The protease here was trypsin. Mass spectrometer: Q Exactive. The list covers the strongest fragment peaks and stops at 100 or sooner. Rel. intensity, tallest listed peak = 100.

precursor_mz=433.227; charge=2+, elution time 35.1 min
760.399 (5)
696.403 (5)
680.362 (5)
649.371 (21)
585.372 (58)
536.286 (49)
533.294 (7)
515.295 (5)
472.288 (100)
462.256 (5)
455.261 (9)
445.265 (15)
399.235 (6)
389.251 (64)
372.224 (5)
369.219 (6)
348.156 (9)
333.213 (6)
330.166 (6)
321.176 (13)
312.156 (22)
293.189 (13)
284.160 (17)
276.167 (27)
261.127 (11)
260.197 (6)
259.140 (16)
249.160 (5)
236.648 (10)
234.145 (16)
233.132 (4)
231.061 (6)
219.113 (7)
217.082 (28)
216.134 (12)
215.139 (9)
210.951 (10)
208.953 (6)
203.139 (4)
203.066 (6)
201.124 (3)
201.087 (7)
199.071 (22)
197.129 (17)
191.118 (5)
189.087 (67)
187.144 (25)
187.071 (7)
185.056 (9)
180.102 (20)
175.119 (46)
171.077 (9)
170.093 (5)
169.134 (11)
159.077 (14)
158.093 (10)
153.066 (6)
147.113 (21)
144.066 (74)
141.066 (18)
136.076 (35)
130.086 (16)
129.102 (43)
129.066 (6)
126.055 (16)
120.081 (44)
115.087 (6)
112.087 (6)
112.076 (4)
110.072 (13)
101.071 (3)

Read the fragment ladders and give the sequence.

In neutral form, the 2+ precursor at m/z 433.227 has a mass of 864.439 Da.

Reading from the C-terminal end, the y series starts at water plus a proton (19.018):
y1 175.119: +156.101 = R
y2 276.167: +101.048 = T
y3 389.251: +113.084 = L/I
y4 536.286: +147.035 = M(+15.99)
y5 649.371: +113.085 = L/I
Whole peptide (MH+) minus the last y ion: 216.08 = a gap (could be D + T, or E + S, in either order)

Take a proton (1.007) as the start and read the b series from the N-terminus:
b2 217.082: +216.075 = a gap (could be D + T, or E + S, in either order)
b3 330.166: +113.084 = L/I

What the steps support is [216.075]LM[Oxidation]LTR; they leave the rest open. I and L are not distinguished.

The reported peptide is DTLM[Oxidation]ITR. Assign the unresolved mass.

The gap of 216.075 is DT, calculated 216.075.
Whole peptide: calculated 864.438 Da, measured 864.439.

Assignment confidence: 99%
Ion assignments: 175.119 [y1] | 276.167 [y2] | 389.251 [y3] | 536.286 [y4] | 649.371 [y5] | 217.082 [b2] | 330.166 [b3] | 158.093 [y1-17] | 259.140 [y2-17] | 372.224 [y3-17] | 472.288 [y4-64] | 585.372 [y5-64] | 199.071 [b2-18] | 312.156 [b3-18] | 189.087 [a2] | 112.087 [imm R-17]
Probably mixed in: ADFAEVSK (2+), giving 147.113 [y1] | 187.071 [b2] | 234.145 [y2] | 333.213 [y3] | 462.256 [y4] | 533.294 [y5] | 680.362 [y6]